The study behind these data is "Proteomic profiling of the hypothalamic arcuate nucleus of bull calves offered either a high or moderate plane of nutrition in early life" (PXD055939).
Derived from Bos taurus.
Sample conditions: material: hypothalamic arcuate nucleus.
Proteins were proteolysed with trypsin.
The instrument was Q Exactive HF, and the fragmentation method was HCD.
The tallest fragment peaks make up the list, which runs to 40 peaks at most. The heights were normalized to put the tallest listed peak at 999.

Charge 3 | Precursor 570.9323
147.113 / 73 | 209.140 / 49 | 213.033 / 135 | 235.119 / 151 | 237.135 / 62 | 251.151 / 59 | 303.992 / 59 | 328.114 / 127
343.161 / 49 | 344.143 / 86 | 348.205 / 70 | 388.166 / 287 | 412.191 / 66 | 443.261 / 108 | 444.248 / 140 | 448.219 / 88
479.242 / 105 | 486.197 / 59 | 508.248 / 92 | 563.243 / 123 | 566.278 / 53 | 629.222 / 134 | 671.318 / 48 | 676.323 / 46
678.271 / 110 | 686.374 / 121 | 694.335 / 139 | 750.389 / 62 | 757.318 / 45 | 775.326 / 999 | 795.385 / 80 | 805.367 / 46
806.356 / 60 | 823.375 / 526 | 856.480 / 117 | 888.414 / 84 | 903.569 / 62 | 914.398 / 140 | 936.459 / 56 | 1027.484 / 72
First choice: PHLMSQELPDDWDK (confidence 90%)
Modifications: none
Molecular formula: C75H111N19O25S
Error: +1.8 ppm
Matched intensity: 73%
Backbone bonds with an ion: 11 of 13
Observed mass: 1709.775 Da
Order taken from the database: P1-H2, W12-D13
Fragment annotation: 147.113 = y(1); 448.219 = y(3); 563.243 = y(4); 678.271 = y(5); 775.326 = y(6); 388.166 = y(6)++; 888.414 = y(7); 235.119 = b(2); 348.205 = b(3); 479.242 = b(4); 566.278 = b(5); 694.335 = b(6); 823.375 = b(7); 412.191 = b(7)++; 936.459 = b(8); 757.318 = y(6)-H2O; 676.323 = b(6)-H2O; 805.367 = b(7)-H2O; 806.356 = b(7)-NH3; 508.248 = b(9)-H2O++; 795.385 = a(7); 251.151 = int(HL); 328.114 = int(PDD); 629.222 = int(PDDWD)